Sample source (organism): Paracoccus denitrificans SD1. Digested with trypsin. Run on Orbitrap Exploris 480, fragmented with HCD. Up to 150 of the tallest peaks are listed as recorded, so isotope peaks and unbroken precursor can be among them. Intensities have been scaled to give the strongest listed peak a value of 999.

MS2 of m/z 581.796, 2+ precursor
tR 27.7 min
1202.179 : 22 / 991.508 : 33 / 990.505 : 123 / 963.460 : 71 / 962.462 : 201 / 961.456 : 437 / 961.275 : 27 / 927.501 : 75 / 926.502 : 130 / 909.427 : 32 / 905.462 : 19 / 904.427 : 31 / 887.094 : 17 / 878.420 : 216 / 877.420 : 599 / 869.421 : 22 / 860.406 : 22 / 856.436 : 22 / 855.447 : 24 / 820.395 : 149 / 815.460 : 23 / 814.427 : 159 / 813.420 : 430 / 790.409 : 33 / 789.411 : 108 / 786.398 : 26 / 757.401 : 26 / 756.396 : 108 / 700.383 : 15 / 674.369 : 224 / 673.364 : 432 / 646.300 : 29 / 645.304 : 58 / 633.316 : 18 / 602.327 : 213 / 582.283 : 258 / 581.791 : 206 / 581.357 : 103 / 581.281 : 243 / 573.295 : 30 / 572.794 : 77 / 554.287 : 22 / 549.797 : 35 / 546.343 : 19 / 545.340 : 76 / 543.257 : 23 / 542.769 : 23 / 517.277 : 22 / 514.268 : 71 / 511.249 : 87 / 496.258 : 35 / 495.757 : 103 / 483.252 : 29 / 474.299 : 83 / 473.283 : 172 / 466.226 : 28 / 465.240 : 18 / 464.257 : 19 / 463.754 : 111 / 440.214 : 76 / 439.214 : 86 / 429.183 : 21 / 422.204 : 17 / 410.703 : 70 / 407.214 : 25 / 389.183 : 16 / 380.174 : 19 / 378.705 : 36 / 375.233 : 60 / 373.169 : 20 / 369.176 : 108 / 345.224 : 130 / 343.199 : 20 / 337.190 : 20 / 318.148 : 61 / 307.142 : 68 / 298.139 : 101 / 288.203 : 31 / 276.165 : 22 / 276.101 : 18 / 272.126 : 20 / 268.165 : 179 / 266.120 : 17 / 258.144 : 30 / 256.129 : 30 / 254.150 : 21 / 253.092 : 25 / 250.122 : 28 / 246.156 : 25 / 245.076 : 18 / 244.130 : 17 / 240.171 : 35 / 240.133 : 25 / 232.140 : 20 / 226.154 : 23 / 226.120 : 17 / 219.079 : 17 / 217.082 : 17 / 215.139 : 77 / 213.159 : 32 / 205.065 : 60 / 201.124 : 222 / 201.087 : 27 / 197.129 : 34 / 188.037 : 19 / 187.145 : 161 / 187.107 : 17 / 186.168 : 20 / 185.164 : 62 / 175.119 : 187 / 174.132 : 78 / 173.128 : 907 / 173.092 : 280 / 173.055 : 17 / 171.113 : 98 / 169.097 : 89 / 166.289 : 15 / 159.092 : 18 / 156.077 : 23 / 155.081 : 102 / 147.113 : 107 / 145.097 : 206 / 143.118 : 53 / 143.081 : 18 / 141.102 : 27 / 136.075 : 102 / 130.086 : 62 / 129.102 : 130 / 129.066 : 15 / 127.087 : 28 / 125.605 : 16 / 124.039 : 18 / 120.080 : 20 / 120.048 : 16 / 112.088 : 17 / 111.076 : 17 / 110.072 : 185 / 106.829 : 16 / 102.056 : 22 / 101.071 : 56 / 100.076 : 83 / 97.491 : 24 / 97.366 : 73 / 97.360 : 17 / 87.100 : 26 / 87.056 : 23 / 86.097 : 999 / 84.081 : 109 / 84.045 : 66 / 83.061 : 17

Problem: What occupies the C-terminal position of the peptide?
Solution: Arginine (R)

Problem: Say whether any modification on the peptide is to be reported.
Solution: Yes. To be listed: oxidation on M5.

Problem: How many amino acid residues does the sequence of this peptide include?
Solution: Length: 11 residues.

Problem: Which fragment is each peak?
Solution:
- 175.119: y1
- 288.203: y2
- 345.224: y3
- 473.283: y4
- 602.327: y5
- 673.364: y6
- 820.395: y7
- 410.703: y7(2+)
- 877.420: y8
- 439.214: y8(2+)
- 990.505: y9
- 495.757: y9(2+)
- 173.092: b2
- 343.199: b4
- 756.396: y7-CH4SO
- 378.705: y7-CH4SO(2+)
- 813.420: y8-CH4SO
- 407.214: y8-CH4SO(2+)
- 926.502: y9-CH4SO
- 463.754: y9-CH4SO(2+)
- 155.081: b2-H2O
- 268.165: b3-H2O
- 543.257: b6-H2O
- 145.097: a2
- 549.797: parent-CH4SO(2+)
- 572.794: parent-H2O(2+)
- 143.118: internal LG-CO
- 171.113: internal LG
- 187.145: internal TL-CO
- 197.129: internal TL-H2O
- 201.087: internal AE
- 205.065: internal GM[+15.9949]
- 215.139: internal TL
- 219.079: internal M[+15.9949]A
- 276.101: internal GM[+15.9949]A
- 318.148: internal LGM[+15.9949]
- 389.183: internal LGM[+15.9949]A
- 84.045: imm(E-H2O)
- 86.097: imm(L/I)
- 101.071: imm(Q)
- 102.056: imm(E)
- 112.088: imm(R-NH3)
- 87.100: imm(L/I) M+1
- 464.257: y9-CH4SO(2+) M+1
- 496.258: y9(2+) M+1
- 573.295: parent-H2O(2+) M+1
- 674.369: y6 M+1
- 757.401: y7-CH4SO M+1
- 814.427: y8-CH4SO M+1
- 878.420: y8 M+1
- 927.501: y9-CH4SO M+1
- 991.508: y9 M+1

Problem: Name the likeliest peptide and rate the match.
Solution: ATLGM[+15.9949]AEQGLR - 99%
Likely also present: SLGDDEAVVTR, 2+, precursor 581.29. Ions: b2 201.124, b3 258.144, y2 276.165, y3 375.233, y5 545.340, y7 789.411, y9 961.456